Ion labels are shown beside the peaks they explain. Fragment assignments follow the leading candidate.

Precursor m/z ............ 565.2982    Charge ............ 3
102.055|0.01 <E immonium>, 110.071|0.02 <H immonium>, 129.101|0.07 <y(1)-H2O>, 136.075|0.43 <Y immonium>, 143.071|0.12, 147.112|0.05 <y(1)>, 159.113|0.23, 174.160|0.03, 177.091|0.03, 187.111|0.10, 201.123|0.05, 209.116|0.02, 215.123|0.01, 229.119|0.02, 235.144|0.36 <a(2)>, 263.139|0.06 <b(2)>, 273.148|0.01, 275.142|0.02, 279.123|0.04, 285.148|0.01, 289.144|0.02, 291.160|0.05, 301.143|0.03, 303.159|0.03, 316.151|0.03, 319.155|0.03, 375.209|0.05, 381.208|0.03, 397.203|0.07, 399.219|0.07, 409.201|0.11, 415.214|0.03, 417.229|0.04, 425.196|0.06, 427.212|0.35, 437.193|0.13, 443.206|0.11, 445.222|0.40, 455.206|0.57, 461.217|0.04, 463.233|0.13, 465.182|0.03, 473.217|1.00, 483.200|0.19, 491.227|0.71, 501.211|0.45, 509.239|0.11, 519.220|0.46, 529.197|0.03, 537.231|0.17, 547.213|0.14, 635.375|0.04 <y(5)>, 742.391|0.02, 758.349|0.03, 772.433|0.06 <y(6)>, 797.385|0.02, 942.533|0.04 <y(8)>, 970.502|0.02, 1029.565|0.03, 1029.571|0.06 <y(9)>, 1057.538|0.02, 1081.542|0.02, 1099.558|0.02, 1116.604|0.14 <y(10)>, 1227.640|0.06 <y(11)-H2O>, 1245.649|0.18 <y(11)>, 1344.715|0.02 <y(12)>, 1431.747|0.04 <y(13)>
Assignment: YVSVESSGLHFILDK, very strong
Mods: none; Elemental formula: C78H120N18O24; Calculated monoisotopic mass: 1692.8723 Da; Precursor error: +0.3 ppm; Bonds covered: 9 of 14; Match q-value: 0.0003; Observed mass: 1692.873 Da

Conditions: Digestion of the proteins employed trypsin.